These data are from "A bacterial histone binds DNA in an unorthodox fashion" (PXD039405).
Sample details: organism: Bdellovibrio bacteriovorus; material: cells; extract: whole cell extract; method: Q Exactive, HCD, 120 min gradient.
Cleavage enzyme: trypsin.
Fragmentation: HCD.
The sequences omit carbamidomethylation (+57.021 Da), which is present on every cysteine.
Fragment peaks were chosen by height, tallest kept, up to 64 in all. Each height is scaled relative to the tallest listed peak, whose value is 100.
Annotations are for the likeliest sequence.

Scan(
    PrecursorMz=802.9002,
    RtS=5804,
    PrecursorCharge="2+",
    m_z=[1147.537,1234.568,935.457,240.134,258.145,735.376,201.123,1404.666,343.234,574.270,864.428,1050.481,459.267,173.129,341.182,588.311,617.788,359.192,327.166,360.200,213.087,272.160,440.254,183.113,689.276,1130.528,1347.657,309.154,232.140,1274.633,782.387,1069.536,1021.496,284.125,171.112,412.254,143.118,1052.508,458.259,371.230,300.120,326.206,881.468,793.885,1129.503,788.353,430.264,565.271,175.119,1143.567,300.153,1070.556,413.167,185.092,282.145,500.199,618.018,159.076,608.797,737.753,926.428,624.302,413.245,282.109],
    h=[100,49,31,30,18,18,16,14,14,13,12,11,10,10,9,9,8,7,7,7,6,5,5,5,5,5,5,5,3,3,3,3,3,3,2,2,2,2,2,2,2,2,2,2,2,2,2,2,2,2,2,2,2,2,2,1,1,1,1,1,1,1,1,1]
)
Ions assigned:
m/z 1147.537: y10
m/z 1234.568: y11
m/z 935.457: y8
m/z 240.134: b3-H2O
m/z 258.145: b3
m/z 735.376: y6
m/z 201.123: b2
m/z 1404.666: y13
m/z 343.234: a4
m/z 574.270: y10²⁺
m/z 864.428: y7
m/z 1050.481: y9
m/z 459.267: y4
m/z 173.129: a2
m/z 588.311: y5
m/z 617.788: y11²⁺
m/z 359.192: int(TGLS)
m/z 360.200: y3
m/z 213.087: int(PD)
m/z 272.160: int(TGL)
m/z 440.254: b5-H2O
m/z 183.113: b2-H2O
m/z 689.276: int(PDAEFE)
m/z 1347.657: y12
m/z 232.140: y2
m/z 284.125: int(PDA)
m/z 171.112: int(GL)
m/z 143.118: int(GL-CO)
m/z 458.259: b5
m/z 371.230: b4
m/z 300.120: int(SPD)
m/z 793.885: prec-H2O²⁺
m/z 430.264: a5
m/z 565.271: y10-H2O²⁺
m/z 175.119: y1
m/z 413.167: int(PDAE)
m/z 185.092: int(SP)
m/z 159.076: int(TG)
m/z 282.109: int(SPD-H2O)
Putative peptide: VTGLSPDAEFEVQGR
Confidence: very strong, 99%
Modified residues: none; Molecular formula: C69H109N19O25; Theoretical neutral mass: 1603.7842 Da; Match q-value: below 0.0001; Protein's organism: Bdellovibrio bacteriovorus; Observed mass: 1603.786 Da; Residues whose order the peaks leave open: V1-T2